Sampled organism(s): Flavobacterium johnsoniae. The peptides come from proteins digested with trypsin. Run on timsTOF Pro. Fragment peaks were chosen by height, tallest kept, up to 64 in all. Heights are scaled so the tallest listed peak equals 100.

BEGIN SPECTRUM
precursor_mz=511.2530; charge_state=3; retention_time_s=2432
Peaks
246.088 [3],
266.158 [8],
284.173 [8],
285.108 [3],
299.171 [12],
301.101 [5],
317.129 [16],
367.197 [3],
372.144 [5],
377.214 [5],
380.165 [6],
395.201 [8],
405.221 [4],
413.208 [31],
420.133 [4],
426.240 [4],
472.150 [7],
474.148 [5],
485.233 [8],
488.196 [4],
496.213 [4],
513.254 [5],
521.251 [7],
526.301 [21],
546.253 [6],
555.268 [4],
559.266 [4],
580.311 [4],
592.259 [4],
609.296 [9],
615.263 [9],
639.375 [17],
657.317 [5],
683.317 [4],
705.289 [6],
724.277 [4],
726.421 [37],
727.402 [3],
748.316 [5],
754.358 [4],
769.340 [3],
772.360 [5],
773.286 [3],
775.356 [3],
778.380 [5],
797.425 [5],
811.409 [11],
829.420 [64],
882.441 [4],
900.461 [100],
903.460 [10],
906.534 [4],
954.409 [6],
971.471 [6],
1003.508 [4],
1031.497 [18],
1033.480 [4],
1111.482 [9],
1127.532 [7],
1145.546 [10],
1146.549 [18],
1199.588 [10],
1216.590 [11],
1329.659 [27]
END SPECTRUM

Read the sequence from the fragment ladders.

The uncharged mass of the precursor at m/z 511.2530 (3+) is 1530.737 Da.

y series (read from the C-terminus; start 19.018, water plus a proton):
y2 284.173: +265.155 = a mass that would fit H + K
y3 413.208: +129.035 = E
y4 526.301: +113.093 = L/I
y5 639.375: +113.074 = L/I
y6 726.421: +87.046 = S
y7 829.420: +102.999 = C
y8 900.461: +71.041 = A
y9 1031.497: +131.036 = M
y10 1145.546: +114.049 = N
y11 1216.590: +71.044 = A
y12 1329.659: +113.069 = L/I
From the last y ion to the whole peptide (MH+): 202.09 = a mass that would fit A + M, or T + T

Partial sequence: <202.09>LANMACSLLE<265.155>. L stands for leucine or isoleucine, which have the same mass.

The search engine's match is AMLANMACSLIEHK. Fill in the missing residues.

The gap of 202.09 is AM, calculated 202.078.
The gap of 265.155 is HK, calculated 265.154.
Calculated mass 1530.736 Da; observed 1530.737 Da.

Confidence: firm, 99%
Assigned peaks:
284.173	y2
299.171	internal LAN
317.129	internal ANM
395.201	y3-18
413.208	y3
526.301	y4
615.263	b6-17
639.375	y5
726.421	y6
811.409	y7-18
829.420	y7
882.441	y8-18
900.461	y8
1031.497	y9
1127.532	y10-18
1145.546	y10
1216.590	y11
1329.659	y12